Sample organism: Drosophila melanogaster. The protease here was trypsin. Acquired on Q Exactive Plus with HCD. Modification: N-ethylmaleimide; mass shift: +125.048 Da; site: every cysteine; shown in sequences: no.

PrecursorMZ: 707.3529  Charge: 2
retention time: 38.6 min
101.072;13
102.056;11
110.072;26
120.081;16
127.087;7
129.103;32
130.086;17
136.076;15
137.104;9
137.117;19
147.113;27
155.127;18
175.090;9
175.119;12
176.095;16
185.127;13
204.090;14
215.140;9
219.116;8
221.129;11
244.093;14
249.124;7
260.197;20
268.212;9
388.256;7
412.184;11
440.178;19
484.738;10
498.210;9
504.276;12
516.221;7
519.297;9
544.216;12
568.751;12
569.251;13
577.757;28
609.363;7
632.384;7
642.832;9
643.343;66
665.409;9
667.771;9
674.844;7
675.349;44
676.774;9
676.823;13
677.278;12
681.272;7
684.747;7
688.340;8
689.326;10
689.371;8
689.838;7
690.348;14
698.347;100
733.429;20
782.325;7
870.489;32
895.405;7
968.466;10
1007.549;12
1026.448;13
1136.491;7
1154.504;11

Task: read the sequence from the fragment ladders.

The precursor appears at m/z 707.3529 with charge 2+; its neutral mass is 1412.691 Da.

y series from the C-terminal end, starting value H2O + H+ (19.018):
y1 147.113: +128.095 = K
y2 260.197: +113.084 = L/I
y3 388.256: +128.059 = Q
y4 519.297: +131.041 = M
y5 632.384: +113.087 = L/I
y6 733.429: +101.045 = T
y7 870.489: +137.060 = H
y8 1007.549: +137.060 = H
What remains between the final y ion and the whole peptide (MH+)? 406.15 = a gap (residues unknown)

b ions read from the N-terminal end; the starting point is a proton (1.007):
b2 244.093: +243.086 = maybe D + Q, or E + N, or G + W; order not shown
b4 544.216: +300.123 = maybe H + Y, or N + W; order not shown
b5 681.272: +137.056 = H
b6 782.325: +101.053 = T
b7 895.405: +113.080 = L/I
b8 1026.448: +131.043 = M
b9 1154.504: +128.056 = Q
From the final b ion to the full peptide (MH+, water subtracted): 241.18 = maybe K + L/I; order not shown

Across the two ladders, b 244.093 to the complement of y 1007.549: 163.06 = Y

Sequence with mass gaps: <gap 243.086>YHHTLMQLK. Any L could be I.

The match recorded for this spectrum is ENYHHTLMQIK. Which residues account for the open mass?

243.086 = EN (calculated 243.086)
The peptide's calculated mass is 1412.687 Da.

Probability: 99%
Peak identities:
- y1 +K, 147.113
- y2 +I, 260.197
- y3 +Q, 388.256
- y4 +M, 519.297
- y5 +L, 632.384
- y6 +T, 733.429
- y7 +H, 870.489
- y8 +H, 1007.549
- y8²⁺, 504.276
- y10²⁺ +NY, 642.832
- b2 +EN, 244.093
- b4 +YH, 544.216
- b5 +H, 681.272
- b6 +T, 782.325
- b7 +L, 895.405
- b8 +M, 1026.448
- b9 +Q, 1154.504
- b9²⁺, 577.757
- y1-H2O, 129.103
- y1-NH3, 130.086
- b9-H2O, 1136.491
- b9-H2O²⁺, 568.751
- a1, 102.056
- a4, 516.221
- parent-H2O²⁺, 698.347
- internal TL, 215.140
- Q immonium, 101.072
- H immonium, 110.072
- Y immonium, 136.076
- b9-H2O²⁺ 13C, 569.251